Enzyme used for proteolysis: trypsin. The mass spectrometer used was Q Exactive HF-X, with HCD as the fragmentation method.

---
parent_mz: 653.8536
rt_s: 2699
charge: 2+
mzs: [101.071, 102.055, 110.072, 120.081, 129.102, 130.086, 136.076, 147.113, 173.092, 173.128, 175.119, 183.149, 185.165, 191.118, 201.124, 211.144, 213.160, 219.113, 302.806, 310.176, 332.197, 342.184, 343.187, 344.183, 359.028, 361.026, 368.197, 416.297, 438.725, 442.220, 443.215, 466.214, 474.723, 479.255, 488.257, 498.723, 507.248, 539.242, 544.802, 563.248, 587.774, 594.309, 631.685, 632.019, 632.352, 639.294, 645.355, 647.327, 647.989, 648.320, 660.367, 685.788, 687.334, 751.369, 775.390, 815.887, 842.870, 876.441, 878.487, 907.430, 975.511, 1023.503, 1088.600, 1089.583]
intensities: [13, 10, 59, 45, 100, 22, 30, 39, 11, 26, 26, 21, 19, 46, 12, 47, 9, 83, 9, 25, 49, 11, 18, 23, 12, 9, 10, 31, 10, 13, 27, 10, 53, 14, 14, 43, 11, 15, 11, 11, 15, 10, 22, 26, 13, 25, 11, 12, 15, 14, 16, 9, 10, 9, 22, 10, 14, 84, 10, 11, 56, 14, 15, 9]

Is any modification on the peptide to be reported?
Negative.

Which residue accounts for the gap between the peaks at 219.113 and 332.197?
Peak-to-peak difference 113.084; matches leucine or isoleucine (L/I), residue mass 113.084.

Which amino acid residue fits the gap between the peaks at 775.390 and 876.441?
Subtraction gives 101.051, which matches the residue mass of threonine (T) (101.048).

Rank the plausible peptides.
{"AFIVTDEDIRK": "99%"}

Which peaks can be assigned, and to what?
129.102 = y1-H2O | 876.441 = y7 | 219.113 = b2 | 975.511 = y8 | 332.197 = b3 | 191.118 = a2 | 120.081 = immonium F | 147.113 = y1 | 416.297 = y3 | 130.086 = y1-NH3 | 775.390 = y6 | 660.367 = y5 | 1088.600 = y9 | 479.255 = y8-H2O++ | 488.257 = y8++ | 544.802 = y9++ | 438.725 = y7++ | 102.055 = immonium E

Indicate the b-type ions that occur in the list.
b2 and b3.

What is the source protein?
Methyl-CpG-binding domain protein 2 (Mbd2, Q9Z2E1), residues 364 to 374.

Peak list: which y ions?
y1, y3, y5, y6, y7, y8 and y9.

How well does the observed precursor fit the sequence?
We calculate m/z 653.8537, so the error is -0.2 ppm.